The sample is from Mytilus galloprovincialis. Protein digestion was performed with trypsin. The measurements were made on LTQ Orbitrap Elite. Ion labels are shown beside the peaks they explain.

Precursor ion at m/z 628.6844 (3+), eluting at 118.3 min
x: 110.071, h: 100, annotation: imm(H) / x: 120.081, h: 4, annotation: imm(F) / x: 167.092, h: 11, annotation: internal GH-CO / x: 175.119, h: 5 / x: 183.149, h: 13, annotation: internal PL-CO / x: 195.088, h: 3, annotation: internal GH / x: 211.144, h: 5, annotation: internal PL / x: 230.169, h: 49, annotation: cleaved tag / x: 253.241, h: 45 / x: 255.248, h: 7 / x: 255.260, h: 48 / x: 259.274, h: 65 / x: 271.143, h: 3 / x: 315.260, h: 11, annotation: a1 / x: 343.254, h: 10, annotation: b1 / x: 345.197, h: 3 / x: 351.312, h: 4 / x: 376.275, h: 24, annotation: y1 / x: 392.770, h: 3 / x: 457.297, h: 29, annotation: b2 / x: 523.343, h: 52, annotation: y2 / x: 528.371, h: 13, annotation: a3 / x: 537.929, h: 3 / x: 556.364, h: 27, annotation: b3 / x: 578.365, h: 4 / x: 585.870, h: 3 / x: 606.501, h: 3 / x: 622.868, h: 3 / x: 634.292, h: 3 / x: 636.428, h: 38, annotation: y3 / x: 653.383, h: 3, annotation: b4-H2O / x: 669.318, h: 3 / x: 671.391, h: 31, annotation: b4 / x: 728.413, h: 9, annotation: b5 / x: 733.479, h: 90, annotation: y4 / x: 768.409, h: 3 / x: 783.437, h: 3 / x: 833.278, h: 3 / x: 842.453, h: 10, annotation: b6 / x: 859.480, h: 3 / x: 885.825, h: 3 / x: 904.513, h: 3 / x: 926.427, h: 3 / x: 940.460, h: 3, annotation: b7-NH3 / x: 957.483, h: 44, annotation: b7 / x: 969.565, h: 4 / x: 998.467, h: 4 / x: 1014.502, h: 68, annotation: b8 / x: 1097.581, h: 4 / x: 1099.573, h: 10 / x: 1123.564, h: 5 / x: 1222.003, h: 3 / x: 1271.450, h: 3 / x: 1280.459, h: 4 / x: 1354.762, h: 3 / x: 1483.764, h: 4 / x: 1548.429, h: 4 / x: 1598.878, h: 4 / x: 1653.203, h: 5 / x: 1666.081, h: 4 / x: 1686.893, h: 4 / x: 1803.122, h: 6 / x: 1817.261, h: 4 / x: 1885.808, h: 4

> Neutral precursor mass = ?
Using (m/z − 1.00728) × 3, the mass is 1883.031 Da.

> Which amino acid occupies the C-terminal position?
That is lysine (K).

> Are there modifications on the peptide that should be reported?
Yes, as follows: a TMT 6/10/11-plex tag on the N-terminus, deamidation on N4 and a TMT 6/10/11-plex tag on K13.

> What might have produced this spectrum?
(tmt)-INVN(deam)GNDGHPLFK(tmt)
Estimated confidence: 99%

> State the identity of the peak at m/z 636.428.
The peak at m/z 636.428 is assigned to y3, which represents the last 3 residues (LFK), charge 1+.

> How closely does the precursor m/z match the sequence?
theoretical_mz=628.6842; error=+0.4 ppm.

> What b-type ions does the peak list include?
b1, b2, b3, b4, b5, b6, b7 and b8.

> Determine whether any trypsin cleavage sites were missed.
The peptide contains none.